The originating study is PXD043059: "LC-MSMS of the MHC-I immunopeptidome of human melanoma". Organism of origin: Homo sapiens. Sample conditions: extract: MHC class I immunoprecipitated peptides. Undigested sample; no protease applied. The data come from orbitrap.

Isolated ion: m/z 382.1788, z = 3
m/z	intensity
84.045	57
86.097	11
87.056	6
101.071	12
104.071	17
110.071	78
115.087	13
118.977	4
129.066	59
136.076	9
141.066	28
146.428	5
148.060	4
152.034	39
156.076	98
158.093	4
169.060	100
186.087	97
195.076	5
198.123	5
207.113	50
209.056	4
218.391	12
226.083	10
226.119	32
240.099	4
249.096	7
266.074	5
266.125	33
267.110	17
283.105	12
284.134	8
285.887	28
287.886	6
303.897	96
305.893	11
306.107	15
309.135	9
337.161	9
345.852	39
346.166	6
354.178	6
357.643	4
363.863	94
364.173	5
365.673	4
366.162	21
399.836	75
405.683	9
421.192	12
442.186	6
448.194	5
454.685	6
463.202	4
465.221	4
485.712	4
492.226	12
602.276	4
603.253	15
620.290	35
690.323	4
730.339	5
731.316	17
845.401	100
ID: GQNPQQAHQH, secure
Modifications: none
Monoisotopic mass: 1143.5170 Da
Mass error: -2.1 ppm
Backbone bonds with an ion: 7 of 9
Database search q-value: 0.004
Protein match: SWI/SNF complex subunit SMARCC1 (SMARCC1, Q92922)
Position in protein: 964-973
Neutral mass: 1143.515 Da
Order not fixed by the main ion series: G1-Q2, P4-Q5
Peak identities:
  156.076 y1
  284.134 y2
  421.192 y3
  492.226 y4
  620.290 y5
  845.401 y7
  186.087 b2
  266.125 y2-H2O
  267.110 y2-NH3
  603.253 y5-NH3
  731.316 y6-NH3
  366.162 y6-NH3++
  169.060 b2-NH3
  283.105 b3-NH3
  158.093 a2
  198.123 internal-PQ-CO
  226.119 internal-PQ
  337.161 internal-QAH
  354.178 internal-PQQ
  465.221 internal-QQAH
  84.045 imm. Q-NH3
  87.056 imm. N
  101.071 imm. Q
  110.071 imm. H